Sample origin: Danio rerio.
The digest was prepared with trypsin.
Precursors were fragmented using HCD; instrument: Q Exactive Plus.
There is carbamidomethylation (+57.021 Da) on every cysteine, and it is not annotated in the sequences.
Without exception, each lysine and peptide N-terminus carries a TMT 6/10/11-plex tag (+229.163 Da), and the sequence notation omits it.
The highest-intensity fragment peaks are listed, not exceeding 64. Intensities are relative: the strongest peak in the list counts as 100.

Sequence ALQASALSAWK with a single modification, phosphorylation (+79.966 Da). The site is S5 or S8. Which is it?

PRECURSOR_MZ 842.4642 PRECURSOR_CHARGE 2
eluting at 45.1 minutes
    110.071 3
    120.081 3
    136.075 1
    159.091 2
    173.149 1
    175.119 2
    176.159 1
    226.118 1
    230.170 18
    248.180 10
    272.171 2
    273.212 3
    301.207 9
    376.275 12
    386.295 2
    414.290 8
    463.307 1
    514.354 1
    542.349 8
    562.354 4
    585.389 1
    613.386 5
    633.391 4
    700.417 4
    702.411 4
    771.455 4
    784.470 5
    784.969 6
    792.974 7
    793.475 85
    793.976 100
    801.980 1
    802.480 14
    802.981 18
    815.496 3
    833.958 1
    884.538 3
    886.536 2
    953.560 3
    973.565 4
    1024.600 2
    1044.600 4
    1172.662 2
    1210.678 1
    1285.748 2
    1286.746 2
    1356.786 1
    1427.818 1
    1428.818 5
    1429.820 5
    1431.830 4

The answer is S8, corresponding to ALQASALS(+79.97)AWK. Evidence: b5 at 700.417, b6 at 771.455 and b7 at 884.538. Fits S8. Does not fit S5.

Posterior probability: 99%
Marked peaks: 159.091 -> immonium W, 230.170 -> cleaved tag, 273.212 -> a1, 301.207 -> b1, 376.275 -> y1, 386.295 -> a2, 414.290 -> b2, 514.354 -> a3, 542.349 -> b3, 562.354 -> y2, 585.389 -> a4, 613.386 -> b4, 633.391 -> y3, 700.417 -> b5, 702.411 -> y4-H3PO4, 771.455 -> b6, 793.475 -> precursor-H3PO4²⁺, 793.976 -> precursor-H3PO4²⁺+i, 815.496 -> y5-H3PO4, 884.538 -> b7, 886.536 -> y6-H3PO4, 953.560 -> b8-H3PO4, 973.565 -> y7-H3PO4, 1024.600 -> b9-H3PO4, 1044.600 -> y8-H3PO4, 1172.662 -> y9-H3PO4, 1210.678 -> b10-H3PO4, 1285.748 -> y10-H3PO4, 1286.746 -> y10-H3PO4+i